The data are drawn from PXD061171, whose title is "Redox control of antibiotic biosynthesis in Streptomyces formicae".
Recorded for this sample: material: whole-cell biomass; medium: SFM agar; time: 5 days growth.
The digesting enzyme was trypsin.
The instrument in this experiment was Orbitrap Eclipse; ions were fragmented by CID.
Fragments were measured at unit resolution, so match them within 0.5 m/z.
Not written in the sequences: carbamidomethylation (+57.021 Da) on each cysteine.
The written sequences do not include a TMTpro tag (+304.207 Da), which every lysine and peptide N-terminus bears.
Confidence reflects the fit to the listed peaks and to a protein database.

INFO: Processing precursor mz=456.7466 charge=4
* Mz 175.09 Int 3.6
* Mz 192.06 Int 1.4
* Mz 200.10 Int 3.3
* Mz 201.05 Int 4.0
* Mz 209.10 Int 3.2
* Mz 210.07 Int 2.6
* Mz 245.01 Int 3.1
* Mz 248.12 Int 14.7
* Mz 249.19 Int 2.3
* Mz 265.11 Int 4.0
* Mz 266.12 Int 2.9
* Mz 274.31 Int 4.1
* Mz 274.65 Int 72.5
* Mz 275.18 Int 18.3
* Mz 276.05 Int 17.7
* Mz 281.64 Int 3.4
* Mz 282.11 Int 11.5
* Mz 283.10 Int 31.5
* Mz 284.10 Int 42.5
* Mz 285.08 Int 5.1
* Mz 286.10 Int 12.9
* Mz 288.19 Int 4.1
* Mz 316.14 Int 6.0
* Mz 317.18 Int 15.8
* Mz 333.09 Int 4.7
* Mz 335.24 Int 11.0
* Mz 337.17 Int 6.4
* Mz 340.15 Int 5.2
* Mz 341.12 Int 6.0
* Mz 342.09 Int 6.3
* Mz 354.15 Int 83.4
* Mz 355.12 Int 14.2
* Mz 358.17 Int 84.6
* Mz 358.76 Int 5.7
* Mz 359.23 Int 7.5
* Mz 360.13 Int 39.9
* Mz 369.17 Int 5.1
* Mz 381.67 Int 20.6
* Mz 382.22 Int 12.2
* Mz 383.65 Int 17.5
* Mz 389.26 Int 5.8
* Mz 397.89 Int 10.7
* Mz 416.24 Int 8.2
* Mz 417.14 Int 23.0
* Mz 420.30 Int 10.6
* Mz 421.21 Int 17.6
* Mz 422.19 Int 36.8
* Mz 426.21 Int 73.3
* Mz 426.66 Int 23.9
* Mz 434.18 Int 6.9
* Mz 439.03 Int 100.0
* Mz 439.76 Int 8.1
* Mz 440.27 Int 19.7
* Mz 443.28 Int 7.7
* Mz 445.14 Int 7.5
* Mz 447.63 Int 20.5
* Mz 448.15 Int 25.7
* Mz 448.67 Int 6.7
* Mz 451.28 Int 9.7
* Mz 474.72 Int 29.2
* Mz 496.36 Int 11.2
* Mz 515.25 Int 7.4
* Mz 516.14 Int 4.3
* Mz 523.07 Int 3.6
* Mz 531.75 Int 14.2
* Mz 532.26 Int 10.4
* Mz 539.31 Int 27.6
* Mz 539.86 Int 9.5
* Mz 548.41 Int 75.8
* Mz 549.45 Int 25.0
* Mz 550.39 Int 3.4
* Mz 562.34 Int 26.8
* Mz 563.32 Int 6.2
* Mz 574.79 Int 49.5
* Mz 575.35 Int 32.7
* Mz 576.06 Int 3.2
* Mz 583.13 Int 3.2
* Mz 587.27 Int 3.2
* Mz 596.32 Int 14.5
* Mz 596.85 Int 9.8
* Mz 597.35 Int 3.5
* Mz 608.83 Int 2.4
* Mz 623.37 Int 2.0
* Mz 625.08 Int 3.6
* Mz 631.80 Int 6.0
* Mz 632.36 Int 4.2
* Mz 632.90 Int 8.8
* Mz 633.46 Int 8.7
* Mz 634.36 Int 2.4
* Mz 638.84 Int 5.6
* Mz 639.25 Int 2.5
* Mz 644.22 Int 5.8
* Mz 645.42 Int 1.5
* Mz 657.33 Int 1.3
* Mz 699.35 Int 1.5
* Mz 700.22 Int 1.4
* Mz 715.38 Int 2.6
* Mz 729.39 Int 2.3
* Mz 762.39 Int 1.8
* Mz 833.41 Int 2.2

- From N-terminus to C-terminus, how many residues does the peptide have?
  Length: 12 residues.

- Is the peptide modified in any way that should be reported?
  Modifications to report: none.

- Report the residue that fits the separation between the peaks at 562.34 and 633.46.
  Between the peaks lies a gap of 71.12, matching alanine (A), for which the residue mass is 71.04.

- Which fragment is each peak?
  {"y1": 451.28, "y2": 548.41, "y2²⁺": 274.65, "y5²⁺": 439.03, "y6²⁺": 496.36, "y7²⁺": 531.75, "y8²⁺": 596.32, "b1": 420.30, "b3": 562.34, "b4": 633.46, "b5": 762.39, "b6": 833.41, "b6²⁺": 417.14, "b7²⁺": 474.72, "b8²⁺": 539.31, "b9²⁺": 574.79, "y2 13C": 549.45, "b3 13C": 563.32, "b4 13C": 634.36}

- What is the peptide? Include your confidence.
  DAAAEADEAQPK 99%

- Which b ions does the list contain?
  b1, b3, b4, b5, b6, b7, b8 and b9.

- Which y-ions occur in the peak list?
  y1, y2, y5, y6, y7 and y8.

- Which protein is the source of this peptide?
  Preprotein translocase subunit YajC (KY5_1301c, A0A291Q3N5), residues 133 to 144.